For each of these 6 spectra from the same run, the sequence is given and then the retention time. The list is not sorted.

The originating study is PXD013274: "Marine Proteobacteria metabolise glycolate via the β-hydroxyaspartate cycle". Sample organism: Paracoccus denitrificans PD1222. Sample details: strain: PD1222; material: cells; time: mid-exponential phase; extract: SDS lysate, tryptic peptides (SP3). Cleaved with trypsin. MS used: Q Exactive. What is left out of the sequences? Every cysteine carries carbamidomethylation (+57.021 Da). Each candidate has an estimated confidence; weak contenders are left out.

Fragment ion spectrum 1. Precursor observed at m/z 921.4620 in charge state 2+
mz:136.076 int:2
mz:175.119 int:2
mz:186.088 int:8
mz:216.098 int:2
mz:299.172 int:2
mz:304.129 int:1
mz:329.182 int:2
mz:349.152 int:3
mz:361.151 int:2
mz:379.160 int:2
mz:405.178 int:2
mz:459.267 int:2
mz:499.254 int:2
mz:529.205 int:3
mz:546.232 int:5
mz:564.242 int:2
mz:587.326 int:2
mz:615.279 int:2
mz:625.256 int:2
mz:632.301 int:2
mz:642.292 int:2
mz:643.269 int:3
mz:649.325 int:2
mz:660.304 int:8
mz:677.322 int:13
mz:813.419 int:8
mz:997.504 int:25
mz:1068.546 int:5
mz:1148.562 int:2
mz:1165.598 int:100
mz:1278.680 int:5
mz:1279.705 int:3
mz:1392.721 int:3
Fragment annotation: 175.12 (y1 +R) | 459.27 (y4 +GLN) | 587.33 (y5 +Q) | 813.42 (y7 +PE) | 997.50 (y9 +PS) | 499.25 (y9++) | 1068.55 (y10 +A) | 1165.60 (y11 +P) | 1278.68 (y12 +L) | 1392.72 (y13 +N) | 186.09 (b2 +AN) | 349.15 (b3 +Y) | 564.24 (b5 +TN) | 677.32 (b6 +L) | 1148.56 (y11-NH3) | 546.23 (b5-H2O) | 660.30 (b6-NH3) | 216.10 (internal TN) | 299.17 (internal QGL) | 329.18 (internal TNL) | 361.15 (internal NYT-H2O) | 379.16 (internal NYT) | 136.08 (imm(Y))
Sequence: ANYTNLPAPSPEQGLNR - firm, 99%
Elution time: 52.5 minutes

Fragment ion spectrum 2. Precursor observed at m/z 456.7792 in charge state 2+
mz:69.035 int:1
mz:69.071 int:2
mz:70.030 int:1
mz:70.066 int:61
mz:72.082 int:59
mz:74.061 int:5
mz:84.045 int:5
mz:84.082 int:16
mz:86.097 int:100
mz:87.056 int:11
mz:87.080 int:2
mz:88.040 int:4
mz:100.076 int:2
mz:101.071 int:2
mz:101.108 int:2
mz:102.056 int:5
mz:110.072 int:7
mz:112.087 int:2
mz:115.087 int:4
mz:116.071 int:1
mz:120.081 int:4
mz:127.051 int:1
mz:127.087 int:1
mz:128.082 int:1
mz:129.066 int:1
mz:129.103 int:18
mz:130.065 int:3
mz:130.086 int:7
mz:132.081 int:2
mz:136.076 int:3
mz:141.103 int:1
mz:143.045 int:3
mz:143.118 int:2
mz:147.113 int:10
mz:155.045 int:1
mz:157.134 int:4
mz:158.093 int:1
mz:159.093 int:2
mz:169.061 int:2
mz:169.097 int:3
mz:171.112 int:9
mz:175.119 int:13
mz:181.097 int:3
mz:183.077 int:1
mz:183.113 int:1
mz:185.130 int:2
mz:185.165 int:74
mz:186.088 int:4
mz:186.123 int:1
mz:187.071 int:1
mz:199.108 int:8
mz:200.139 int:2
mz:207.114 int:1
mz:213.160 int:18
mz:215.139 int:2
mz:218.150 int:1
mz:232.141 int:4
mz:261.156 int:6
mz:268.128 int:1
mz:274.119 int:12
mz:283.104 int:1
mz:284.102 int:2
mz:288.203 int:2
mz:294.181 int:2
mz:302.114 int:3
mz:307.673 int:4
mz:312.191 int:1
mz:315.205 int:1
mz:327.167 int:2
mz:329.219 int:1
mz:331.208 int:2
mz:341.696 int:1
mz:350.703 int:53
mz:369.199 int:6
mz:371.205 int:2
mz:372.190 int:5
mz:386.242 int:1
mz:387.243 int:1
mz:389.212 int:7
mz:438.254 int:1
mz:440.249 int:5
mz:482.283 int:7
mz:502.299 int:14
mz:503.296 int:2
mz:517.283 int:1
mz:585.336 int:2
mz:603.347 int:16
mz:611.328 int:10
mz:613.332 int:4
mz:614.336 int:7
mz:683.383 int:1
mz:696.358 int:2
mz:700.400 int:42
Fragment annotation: 147.11 (y1 +K) | 261.16 (y3 +GG) | 389.21 (y4 +Q) | 502.30 (y5 +L) | 603.35 (y6 +T) | 700.40 (y7 +P) | 350.70 (y7++) | 213.16 (b2 +IV) | 129.10 (y1-H2O) | 130.09 (y1-NH3) | 186.12 (y2-H2O) | 371.21 (y4-H2O) | 372.19 (y4-NH3) | 585.34 (y6-H2O) | 341.70 (y7-H2O++) | 185.17 (a2) | 158.09 (internal QG-CO) | 171.11 (internal PT-CO) | 181.10 (internal PT-H2O) | 186.09 (internal QG) | 199.11 (internal PT) | 215.14 (internal TL) | 294.18 (internal PTL-H2O) | 312.19 (internal PTL) | 440.25 (internal PTLQ) | 70.07 (imm(P)) | 72.08 (imm(V)) | 74.06 (imm(T)) | 84.05 (imm(Q-NH3)) | 84.08 (imm(K-NH3)) | 86.10 (imm(L/I)) | 101.07 (imm(Q)) | 101.11 (imm(K))
Sequence: IVPTLQGGK - firm, 99%
Elution time: 29.3 minutes

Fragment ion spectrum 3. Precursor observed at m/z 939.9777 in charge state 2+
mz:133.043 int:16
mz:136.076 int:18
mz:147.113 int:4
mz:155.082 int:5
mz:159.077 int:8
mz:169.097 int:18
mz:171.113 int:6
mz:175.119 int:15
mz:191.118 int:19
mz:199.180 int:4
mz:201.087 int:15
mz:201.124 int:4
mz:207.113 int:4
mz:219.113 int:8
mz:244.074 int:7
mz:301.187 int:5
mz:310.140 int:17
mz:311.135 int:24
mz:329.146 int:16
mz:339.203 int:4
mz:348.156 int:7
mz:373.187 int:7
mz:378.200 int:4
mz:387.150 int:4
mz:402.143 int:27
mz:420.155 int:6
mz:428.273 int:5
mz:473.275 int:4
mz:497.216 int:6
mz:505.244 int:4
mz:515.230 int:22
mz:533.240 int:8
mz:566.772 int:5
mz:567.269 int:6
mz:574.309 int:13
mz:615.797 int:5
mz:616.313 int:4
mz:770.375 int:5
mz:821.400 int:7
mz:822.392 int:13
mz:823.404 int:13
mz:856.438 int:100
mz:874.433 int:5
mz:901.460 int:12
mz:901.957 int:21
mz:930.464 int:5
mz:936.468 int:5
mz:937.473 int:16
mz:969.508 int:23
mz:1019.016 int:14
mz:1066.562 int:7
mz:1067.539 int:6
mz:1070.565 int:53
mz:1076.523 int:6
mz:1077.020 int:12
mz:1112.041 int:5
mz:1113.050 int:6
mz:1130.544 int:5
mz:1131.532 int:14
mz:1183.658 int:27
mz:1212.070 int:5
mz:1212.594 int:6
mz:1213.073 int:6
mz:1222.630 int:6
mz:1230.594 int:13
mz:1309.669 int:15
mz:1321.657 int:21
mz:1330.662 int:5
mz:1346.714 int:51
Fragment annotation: 147.11 (y1 +K) | 301.19 (y3 +GP) | 574.31 (y5 +CL) | 856.44 (y8 +PNA) | 969.51 (y9 +L) | 1070.57 (y10 +T) | 1183.66 (y11 +I) | 1346.71 (y12 +Y) | 159.08 (b2 +SA) | 420.16 (b4 +CT) | 533.24 (b5 +I) | 402.14 (b4-H2O) | 515.23 (b5-H2O) | 505.24 (a5) | 155.08 (internal GP) | 171.11 (internal LG) | 378.20 (internal TIY) | 133.04 (imm(C(cam))) | 136.08 (imm(Y))
Sequence: SACTIYITLPNACLGPK - firm, 99%
Elution time: 89.6 minutes

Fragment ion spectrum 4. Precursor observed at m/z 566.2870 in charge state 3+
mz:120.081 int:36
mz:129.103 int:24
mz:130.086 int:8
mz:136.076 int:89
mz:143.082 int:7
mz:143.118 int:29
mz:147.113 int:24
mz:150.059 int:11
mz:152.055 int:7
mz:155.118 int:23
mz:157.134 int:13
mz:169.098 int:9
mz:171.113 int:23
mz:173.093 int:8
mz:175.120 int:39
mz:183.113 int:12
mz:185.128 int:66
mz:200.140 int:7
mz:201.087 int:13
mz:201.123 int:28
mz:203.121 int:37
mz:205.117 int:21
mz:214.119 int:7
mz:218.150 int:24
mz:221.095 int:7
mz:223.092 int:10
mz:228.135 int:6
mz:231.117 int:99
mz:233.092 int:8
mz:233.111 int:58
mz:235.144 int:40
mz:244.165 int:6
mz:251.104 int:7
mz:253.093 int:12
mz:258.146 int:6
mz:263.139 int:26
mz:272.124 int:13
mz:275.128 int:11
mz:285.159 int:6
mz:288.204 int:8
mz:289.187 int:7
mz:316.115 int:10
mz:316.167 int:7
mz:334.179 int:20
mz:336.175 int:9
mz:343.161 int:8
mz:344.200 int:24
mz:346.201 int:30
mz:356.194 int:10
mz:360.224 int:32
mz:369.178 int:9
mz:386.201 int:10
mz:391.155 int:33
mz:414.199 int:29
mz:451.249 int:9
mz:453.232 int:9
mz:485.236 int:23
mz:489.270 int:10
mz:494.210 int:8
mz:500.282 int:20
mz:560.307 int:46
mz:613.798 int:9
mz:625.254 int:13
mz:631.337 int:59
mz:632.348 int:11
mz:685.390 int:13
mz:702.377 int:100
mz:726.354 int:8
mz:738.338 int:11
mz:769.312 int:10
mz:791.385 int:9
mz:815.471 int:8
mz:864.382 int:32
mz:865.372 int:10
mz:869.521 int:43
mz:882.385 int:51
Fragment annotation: 147.11 (y1 +K) | 218.15 (y2 +A) | 289.19 (y3 +A) | 360.22 (y4 +A) | 489.27 (y5 +E) | 560.31 (y6 +A) | 631.34 (y7 +A) | 702.38 (y8 +A) | 815.47 (y9 +I) | 494.21 (b5) | 625.25 (b6 +M) | 738.34 (b7 +L) | 882.39 (b9 +SG) | 129.10 (y1-H2O) | 130.09 (y1-NH3) | 200.14 (y2-H2O) | 201.12 (y2-NH3) | 864.38 (b9-H2O) | 865.37 (b9-NH3) | 214.12 (internal AAA) | 258.15 (internal LSG) | 272.12 (internal AAE) | 316.17 (internal AML) | 343.16 (internal AAAE)
Sequence: GNHNAMLSGIAAAEAAAK - firm, 99%
Elution time: 61.6 minutes

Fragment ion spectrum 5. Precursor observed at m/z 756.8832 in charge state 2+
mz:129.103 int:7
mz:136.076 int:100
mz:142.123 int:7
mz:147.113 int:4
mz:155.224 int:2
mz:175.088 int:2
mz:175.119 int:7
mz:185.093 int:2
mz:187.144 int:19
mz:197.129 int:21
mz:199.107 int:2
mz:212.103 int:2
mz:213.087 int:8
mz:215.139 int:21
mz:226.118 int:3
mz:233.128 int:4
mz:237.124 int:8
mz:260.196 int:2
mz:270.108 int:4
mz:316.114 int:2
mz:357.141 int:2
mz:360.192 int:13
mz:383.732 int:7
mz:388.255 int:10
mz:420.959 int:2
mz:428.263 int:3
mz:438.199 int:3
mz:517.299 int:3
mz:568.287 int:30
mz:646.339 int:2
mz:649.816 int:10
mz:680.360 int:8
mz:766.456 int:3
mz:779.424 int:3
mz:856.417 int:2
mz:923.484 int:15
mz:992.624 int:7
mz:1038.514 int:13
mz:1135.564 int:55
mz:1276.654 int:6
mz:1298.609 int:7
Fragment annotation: 147.11 (y1 +K) | 260.20 (y2 +L) | 388.26 (y4 +GA) | 517.30 (y5 +E) | 680.36 (y6 +Y) | 779.42 (y7 +V) | 923.48 (y9 +GS) | 1038.51 (y10 +D) | 1135.56 (y11 +P) | 568.29 (y11++) | 1298.61 (y12 +Y) | 649.82 (y12++) | 215.14 (b2 +IT) | 129.10 (y1-H2O) | 197.13 (b2-H2O) | 360.19 (b3-H2O) | 187.14 (a2) | 185.09 (internal PD-CO) | 213.09 (internal PD) | 270.11 (internal PDG) | 357.14 (internal PDGS) | 136.08 (imm(Y))
Sequence: ITYPDGSVYEGALK - firm, 99%
Elution time: 60.5 minutes

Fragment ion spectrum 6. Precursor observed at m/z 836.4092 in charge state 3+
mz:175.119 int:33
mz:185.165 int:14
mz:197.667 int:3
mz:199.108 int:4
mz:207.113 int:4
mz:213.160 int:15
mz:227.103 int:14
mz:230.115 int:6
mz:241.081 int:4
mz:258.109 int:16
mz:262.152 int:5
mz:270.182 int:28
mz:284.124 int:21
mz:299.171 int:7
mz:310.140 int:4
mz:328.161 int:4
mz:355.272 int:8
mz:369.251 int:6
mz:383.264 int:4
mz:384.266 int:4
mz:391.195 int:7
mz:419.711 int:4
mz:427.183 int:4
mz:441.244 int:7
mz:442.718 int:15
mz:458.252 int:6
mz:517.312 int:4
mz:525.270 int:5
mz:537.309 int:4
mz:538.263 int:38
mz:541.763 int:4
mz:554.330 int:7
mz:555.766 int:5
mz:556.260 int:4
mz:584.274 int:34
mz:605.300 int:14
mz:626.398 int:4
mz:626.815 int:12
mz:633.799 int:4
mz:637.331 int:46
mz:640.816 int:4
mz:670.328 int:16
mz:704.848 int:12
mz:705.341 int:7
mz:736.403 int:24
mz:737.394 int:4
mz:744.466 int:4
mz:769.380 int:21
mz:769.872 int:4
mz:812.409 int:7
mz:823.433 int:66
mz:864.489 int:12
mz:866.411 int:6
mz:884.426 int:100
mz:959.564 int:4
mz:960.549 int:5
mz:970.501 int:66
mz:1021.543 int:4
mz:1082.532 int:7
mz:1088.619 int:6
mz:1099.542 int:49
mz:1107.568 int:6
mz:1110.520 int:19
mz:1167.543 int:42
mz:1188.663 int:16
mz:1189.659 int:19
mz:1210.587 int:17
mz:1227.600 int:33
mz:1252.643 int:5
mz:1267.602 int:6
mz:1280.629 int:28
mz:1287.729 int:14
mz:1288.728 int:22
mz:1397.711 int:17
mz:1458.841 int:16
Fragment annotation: 175.12 (y1 +R) | 391.20 (y3 +TD) | 538.26 (y4 +F) | 637.33 (y5 +V) | 736.40 (y6 +V) | 823.43 (y7 +S) | 970.50 (y8 +F) | 1099.54 (y9 +E) | 1227.60 (y10 +Q) | 1397.71 (y12 +GL) | 812.41 (y14++ +PE) | 458.25 (b4) | 670.33 (b6 +PD) | 884.43 (b8 +VD) | 442.72 (b8++) | 1110.52 (b10 +PE) | 555.77 (b10++) | 1167.54 (b11 +G) | 584.27 (b11++) | 1280.63 (b12 +L) | 640.82 (b12++) | 704.85 (b13++ +Q) | 541.76 (y9-NH3++) | 1210.59 (y10-NH3) | 605.30 (y10-H2O++) | 866.41 (b8-H2O) | 1082.53 (a10) | 199.11 (internal PE-CO) | 227.10 (internal PE) | 230.12 (internal QE-CO) | 258.11 (internal QE) | 284.12 (internal PEG) | 299.17 (internal GLQ) | 427.18 (internal PDVD) | 525.27 (internal PEGLQ)
Sequence: PGFRPDVDPEGLQEFSVVFTDR - firm, 99%
Elution time: 109.6 minutes